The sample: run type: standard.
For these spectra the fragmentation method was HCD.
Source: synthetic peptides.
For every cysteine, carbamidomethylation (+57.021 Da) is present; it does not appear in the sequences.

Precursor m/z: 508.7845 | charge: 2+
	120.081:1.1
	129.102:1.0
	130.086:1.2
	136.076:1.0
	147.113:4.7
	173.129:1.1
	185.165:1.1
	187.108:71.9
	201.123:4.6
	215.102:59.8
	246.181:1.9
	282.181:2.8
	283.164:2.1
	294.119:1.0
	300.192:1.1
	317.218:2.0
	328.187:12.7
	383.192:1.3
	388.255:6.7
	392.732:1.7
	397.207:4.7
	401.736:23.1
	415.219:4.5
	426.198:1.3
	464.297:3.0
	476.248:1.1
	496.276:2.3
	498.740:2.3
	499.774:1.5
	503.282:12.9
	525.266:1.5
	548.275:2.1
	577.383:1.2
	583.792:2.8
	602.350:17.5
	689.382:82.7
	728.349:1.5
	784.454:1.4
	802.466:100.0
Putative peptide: DVISVDAAVK (99%)
Monoisotopic mass: 1015.5550 Da
Intensity explained: 94%
Bond coverage: 8 of 9
Neutral mass: 1015.554 Da
Residues whose order the peaks leave open: D1-V2
Marked peaks: y8 = 802.466; y7 = 689.382; a2 = 187.108; b2 = 215.102; y8 2+ = 401.736; y6 = 602.350; y5 = 503.282; b3 = 328.187; y4 = 388.255; b4-H2O = 397.207; y1 = 147.113; internal IS = 201.123; b4 = 415.219; b5-H2O = 496.276; y3 = 317.218; y2 = 246.181; y8-H2O 2+ = 392.732; p-H2O 2+ = 499.774; y8-H2O = 784.454; y1-NH3 = 130.086; a3 = 300.192; internal IS-CO = 173.129; y1-H2O = 129.102